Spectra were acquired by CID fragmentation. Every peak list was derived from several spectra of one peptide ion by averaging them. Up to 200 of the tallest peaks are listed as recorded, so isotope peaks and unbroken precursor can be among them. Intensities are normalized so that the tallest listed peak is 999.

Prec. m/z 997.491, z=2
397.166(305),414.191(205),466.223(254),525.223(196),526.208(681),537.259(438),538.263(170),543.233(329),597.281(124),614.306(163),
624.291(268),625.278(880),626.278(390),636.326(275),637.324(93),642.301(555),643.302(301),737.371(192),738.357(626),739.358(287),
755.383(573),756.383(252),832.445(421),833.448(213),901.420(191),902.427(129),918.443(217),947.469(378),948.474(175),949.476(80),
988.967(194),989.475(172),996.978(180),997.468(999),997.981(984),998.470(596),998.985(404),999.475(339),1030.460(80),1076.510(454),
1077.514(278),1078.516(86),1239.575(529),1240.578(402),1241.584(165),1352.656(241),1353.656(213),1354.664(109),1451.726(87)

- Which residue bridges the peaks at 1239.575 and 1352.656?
  The residue mass of leucine or isoleucine (L/I) is 113.084, which matches the gap of 113.081.

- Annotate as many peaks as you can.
  466.223 is y4, 537.259 is y5 +A, 636.326 is y6 +V, 832.445 is y8 +PV, 947.469 is y9 +D, 1076.510 is y10 +E, 1239.575 is y11 +Y, 1352.656 is y12 +L, 1451.726 is y13 +V, 414.191 is b4, 543.233 is b5 +E, 642.301 is b6 +V, 755.383 is b7 +L, 918.443 is b8 +Y, 397.166 is b4-17, 525.223 is b5-18, 526.208 is b5-17, 624.291 is b6-18, 625.278 is b6-17, 737.371 is b7-18, 738.357 is b7-17, 901.420 is b8-17, 1030.460 is b9-17, 614.306 is a6, 988.967 is precursor-17^2+, 997.468 is precursor^2+, 538.263 is y5 isotope, 626.278 is b6-17 isotope, 637.324 is y6 isotope, 643.302 is b6 isotope, 739.358 is b7-17 isotope, 756.383 is b7 isotope, 833.448 is y8 isotope, 902.427 is b8-17 isotope, 948.474 is y9 isotope, 949.476 is y9 2nd isotope, 989.475 is precursor-17^2+ isotope, 997.981 is precursor^2+ isotope, 998.470 is precursor^2+ 2nd isotope, 998.985 is precursor^2+ 3rd isotope, 1077.514 is y10 isotope, 1078.516 is y10 2nd isotope, 1240.578 is y11 isotope, 1241.584 is y11 2nd isotope, 1353.656 is y12 isotope, 1354.664 is y12 2nd isotope

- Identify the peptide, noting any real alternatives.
  ENGIEVLYEDPVVAFDGK
Confidence in the match: 99%
Other possibilities: none

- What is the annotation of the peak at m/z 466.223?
  m/z 466.223 is labelled y4, which refers to the last 4 residues (FDGK), charge 1+.

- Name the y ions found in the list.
  y4, y5, y6, y8, y9, y10, y11, y12 and y13.

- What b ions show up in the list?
  b4, b5, b6, b7 and b8.